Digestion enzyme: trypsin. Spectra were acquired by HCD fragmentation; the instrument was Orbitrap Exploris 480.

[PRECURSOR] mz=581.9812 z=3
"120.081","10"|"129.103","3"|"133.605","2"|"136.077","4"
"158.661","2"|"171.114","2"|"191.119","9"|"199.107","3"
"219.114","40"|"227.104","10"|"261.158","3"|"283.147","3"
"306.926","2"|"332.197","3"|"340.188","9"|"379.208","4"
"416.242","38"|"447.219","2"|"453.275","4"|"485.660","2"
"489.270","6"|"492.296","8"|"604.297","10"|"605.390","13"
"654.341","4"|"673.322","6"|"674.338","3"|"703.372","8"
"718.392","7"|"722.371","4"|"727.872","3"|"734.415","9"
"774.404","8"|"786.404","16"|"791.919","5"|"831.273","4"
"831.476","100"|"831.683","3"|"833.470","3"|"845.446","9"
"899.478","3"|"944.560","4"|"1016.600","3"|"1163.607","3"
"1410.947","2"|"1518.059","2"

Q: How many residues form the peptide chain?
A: Its length is 16 residues.

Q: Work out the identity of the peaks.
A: 261.158 -> y2 +NK, 489.270 -> y4 +EV, 604.297 -> y5 +D, 703.372 -> y6 +V, 774.404 -> y7 +A, 845.446 -> y8 +A, 171.114 -> b2 +IG, 447.219 -> b4 +FE, 673.322 -> b6 +PE, 786.404 -> b7 +L, 899.478 -> b8 +L, 129.103 -> y1-H2O, 340.188 -> int(PEL), 453.275 -> int(PELL), 120.081 -> immonium F

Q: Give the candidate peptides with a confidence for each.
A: IGFEPELLAAVDEVNK
Assignment confidence: 0.99

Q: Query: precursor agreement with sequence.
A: Compared with the calculated m/z (581.9770), the error amounts to +7.3 ppm.